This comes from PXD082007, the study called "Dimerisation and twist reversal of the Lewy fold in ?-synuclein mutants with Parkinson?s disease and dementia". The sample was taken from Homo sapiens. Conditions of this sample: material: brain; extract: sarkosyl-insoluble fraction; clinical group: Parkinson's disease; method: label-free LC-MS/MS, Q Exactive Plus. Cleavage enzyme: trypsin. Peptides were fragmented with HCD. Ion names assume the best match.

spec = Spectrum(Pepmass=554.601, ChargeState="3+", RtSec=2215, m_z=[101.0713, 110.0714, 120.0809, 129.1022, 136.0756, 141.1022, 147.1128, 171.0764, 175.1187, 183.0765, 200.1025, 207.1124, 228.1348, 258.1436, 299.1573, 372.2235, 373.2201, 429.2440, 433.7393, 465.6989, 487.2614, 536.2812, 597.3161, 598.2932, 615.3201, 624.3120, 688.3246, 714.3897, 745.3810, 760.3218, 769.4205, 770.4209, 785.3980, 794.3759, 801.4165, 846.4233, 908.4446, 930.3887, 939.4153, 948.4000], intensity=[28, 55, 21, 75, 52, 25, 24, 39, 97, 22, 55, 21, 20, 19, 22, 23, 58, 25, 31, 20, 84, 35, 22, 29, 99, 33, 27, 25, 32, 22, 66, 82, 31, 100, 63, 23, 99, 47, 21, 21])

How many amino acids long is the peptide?
Residues: 14.

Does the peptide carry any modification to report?
Negative.

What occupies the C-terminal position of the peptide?
Arginine, i.e. R.

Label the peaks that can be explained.
mz,ion
175.1187,y1
373.2201,y3
487.2614,y4
615.3201,y5
714.3897,y6
801.4165,y7
258.1436,b2
760.3218,b6
948.4000,b8
597.3161,y5-H2O
598.2932,y5-NH3
299.1573,y5-H2O(2+)
930.3887,b8-H2O
465.6989,b8-H2O(2+)
101.0713,immonium Q

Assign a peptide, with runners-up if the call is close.
KEWNDSTSVQNPTR, probability 99%

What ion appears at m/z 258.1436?
The peak at m/z 258.1436 is b2: the first 2 residues (KE), charge 1+.

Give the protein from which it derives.
Deoxynucleoside triphosphate triphosphohydrolase SAMHD1 (SAMHD1, Q9Y3Z3), residues 596 to 609.

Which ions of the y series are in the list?
y1, y3, y4, y5, y6 and y7.

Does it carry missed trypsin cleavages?
1, located after K1.